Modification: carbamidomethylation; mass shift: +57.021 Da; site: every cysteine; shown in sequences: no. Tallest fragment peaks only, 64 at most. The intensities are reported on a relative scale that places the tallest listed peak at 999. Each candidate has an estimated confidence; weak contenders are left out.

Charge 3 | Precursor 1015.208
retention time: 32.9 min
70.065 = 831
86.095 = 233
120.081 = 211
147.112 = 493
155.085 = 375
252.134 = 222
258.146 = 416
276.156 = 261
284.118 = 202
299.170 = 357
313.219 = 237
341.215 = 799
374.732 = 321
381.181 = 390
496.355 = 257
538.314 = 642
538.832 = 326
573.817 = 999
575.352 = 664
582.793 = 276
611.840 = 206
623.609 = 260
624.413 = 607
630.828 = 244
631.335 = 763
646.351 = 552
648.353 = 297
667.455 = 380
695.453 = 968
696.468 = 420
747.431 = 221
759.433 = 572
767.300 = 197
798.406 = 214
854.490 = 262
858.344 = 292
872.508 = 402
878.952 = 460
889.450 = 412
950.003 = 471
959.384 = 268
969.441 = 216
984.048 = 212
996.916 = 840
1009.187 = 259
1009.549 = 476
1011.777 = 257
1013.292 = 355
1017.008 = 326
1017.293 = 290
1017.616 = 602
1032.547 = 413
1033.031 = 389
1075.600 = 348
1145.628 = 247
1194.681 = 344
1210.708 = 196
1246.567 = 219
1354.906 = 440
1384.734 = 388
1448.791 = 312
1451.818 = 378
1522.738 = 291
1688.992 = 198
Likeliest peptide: RLLIQAPPGEFLNAFDDLCLLVRDEK picked at isotope +1
Confidence: 85%
Modifications: only the fixed ones | Backbone bonds with an ion: 14 of 25 | Species: Equus caballus
Peak labels: 147.11 y1 +K, 276.16 y2 +E, 646.35 y5 +VRD, 759.43 y6 +L, 872.51 y7 +L, 1032.55 y8 +C, 1145.63 y9 +L, 630.83 y10 2+ +D, 1522.74 y12 +FD, 496.36 b4, 624.41 b5 +Q, 695.45 b6 +A, 1075.60 b10, 538.31 b10 2+, 611.84 b11 2+ +F, 258.15 y2-H2O, 854.49 y7-H2O, 667.46 a6, 1009.19 precursor-NH3 3+, 252.13 int(PPG), 299.17 int(LNA), 70.07 immonium P, 86.10 immonium L/I, 120.08 immonium F, 631.34 y10 2+ iso1

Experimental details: Derived from Equus caballus. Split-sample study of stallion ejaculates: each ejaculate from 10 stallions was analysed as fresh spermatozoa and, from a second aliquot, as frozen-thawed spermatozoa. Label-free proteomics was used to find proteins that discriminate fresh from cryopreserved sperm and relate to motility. Conditions of this sample: material: spermatozoa; method: reversed-phase UHPLC, positive ESI, Q-TOF, auto MS/MS, label-free. The peptides result from digestion with trypsin. Fragmentation was carried out by CID.